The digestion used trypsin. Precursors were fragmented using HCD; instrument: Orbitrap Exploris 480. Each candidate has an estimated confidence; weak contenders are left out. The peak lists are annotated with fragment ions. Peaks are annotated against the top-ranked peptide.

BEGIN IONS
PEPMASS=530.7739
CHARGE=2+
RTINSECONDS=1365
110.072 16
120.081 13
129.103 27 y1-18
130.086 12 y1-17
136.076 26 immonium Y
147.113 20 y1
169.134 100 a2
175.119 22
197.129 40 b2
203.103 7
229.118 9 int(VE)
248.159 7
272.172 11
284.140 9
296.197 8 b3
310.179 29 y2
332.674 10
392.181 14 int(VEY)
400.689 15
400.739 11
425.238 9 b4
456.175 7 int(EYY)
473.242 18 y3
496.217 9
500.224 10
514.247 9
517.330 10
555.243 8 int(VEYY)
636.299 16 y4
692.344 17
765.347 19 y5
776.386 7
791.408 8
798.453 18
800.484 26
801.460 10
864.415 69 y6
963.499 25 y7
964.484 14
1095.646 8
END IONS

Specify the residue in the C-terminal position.
It is lysine (K).

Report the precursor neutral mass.
It is 1059.533 Da, since (m/z − 1.00728) × 2 gives that value.

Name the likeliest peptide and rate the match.
PVVEYYYK, probability 99%

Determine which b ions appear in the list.
b2, b3 and b4.

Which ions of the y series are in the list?
y1, y2, y3, y4, y5, y6 and y7.

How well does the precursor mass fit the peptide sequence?
Error in ppm: +5.2 (calculated m/z 530.7711).

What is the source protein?
Phosphoribosylaminoimidazole-succinocarboxamide synthase (purC, A0A6N7ITM2, Desulfofundulus thermobenzoicus), residues 116 to 123; it is shared, with other genes numbering 1.